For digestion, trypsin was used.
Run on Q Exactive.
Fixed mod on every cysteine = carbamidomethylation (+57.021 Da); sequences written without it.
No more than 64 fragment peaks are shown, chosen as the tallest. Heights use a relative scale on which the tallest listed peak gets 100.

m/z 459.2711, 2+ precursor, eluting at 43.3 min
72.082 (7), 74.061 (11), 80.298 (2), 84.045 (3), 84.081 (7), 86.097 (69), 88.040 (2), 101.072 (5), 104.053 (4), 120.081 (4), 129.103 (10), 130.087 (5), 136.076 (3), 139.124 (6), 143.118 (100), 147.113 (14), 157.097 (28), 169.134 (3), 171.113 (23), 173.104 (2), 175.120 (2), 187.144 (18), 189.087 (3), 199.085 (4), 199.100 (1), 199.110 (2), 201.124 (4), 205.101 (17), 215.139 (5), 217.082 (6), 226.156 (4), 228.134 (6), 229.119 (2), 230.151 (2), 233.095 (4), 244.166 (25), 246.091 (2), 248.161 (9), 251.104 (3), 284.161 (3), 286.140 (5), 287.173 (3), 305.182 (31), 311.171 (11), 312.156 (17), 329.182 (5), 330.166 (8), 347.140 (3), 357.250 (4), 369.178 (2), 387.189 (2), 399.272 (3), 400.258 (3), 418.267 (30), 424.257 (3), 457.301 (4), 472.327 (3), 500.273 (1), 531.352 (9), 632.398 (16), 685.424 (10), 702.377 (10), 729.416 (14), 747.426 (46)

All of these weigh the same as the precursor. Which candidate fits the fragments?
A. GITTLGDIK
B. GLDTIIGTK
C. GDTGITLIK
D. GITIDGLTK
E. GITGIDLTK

Option B, GLDTIIGTK. In terms of matched b and y ions, the counts are 3 for A, 11 for B, 1 for C, 6 for D and 5 for E.

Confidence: very strong, 99%
Annotation: imm(T) 74.061 | imm(K-NH3) 84.081 | imm(L/I) 86.097 | imm(D) 88.040 | y(1)-H2O 129.103 | y(1)-NH3 130.087 | a(2) 143.118 | y(1) 147.113 | b(2) 171.113 | int. TI-CO 187.144 | int. DT-CO 189.087 | y(4)-NH3(2+) 201.124 | int. TI 215.139 | int. DT 217.082 | int. LD 229.119 | y(2)-H2O 230.151 | y(2) 248.161 | b(3) 286.140 | y(3)-H2O 287.173 | y(3) 305.182 | int. LDT-H2O 312.156 | int. LDT 330.166 | b(4)-H2O 369.178 | b(4) 387.189 | y(4)-H2O 400.258 | y(4) 418.267 | b(5) 500.273 | y(5) 531.352 | y(6) 632.398 | y(7)-H2O 729.416 | y(7) 747.426